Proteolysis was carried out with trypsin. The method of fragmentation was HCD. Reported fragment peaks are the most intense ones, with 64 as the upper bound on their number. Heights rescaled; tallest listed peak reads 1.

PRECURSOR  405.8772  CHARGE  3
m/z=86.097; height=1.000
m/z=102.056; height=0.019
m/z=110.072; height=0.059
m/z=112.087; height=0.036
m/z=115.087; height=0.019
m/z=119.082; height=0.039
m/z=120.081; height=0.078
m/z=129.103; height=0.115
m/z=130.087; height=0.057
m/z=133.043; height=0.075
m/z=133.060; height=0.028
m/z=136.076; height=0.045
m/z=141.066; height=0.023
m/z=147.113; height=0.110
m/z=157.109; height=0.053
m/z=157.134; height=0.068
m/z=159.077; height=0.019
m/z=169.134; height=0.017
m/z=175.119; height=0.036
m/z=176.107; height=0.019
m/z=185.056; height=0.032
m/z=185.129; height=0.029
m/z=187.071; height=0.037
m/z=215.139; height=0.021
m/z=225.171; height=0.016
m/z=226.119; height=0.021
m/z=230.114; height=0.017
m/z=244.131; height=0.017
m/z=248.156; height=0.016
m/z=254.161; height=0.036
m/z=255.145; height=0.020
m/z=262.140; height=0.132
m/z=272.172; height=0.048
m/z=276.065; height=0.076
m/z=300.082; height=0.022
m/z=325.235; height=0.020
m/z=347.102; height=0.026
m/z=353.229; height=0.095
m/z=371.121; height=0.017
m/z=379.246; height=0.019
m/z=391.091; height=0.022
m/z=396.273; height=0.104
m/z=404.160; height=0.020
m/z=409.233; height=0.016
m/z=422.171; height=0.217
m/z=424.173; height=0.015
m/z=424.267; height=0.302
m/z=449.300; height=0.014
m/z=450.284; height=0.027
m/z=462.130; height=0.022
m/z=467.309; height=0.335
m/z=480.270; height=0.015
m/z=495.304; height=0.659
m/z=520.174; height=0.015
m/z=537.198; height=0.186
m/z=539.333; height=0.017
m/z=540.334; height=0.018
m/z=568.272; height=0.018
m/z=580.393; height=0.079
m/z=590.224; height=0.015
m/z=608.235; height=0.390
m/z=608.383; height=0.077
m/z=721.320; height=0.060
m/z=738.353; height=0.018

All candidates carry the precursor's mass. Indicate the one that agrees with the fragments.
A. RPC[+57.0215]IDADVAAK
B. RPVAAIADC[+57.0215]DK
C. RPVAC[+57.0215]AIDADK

Option B. Matches (b and y ions) = 2 for A, 12 for B and 5 for C.

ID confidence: 99%
Interpreted peaks:
| m/z | ion |
|---|---|
| 86.097 | immonium L/I |
| 112.087 | immonium R-NH3 |
| 129.103 | y1-H2O |
| 130.087 | y1-NH3 |
| 133.043 | immonium C(cam) |
| 147.113 | y1 |
| 157.134 | int. AI-CO |
| 159.077 | int. AD-CO |
| 185.129 | int. AI |
| 187.071 | int. AD |
| 244.131 | y2-H2O |
| 248.156 | b5^2 |
| 254.161 | b2 |
| 262.140 | y2 |
| 276.065 | int. DC[+57.0215] |
| 325.235 | a3 |
| 347.102 | int. ADC[+57.0215] |
| 353.229 | b3 |
| 391.091 | int. DC[+57.0215]D |
| 396.273 | a4 |
| 404.160 | y3-H2O |
| 422.171 | y3 |
| 424.267 | b4 |
| 462.130 | int. ADC[+57.0215]D |
| 467.309 | a5 |
| 495.304 | b5 |
| 520.174 | y4-NH3 |
| 537.198 | y4 |
| 580.393 | a6 |
| 590.224 | y5-H2O |
| 608.235 | y5 |
| 608.383 | b6 |
| 721.320 | y6 |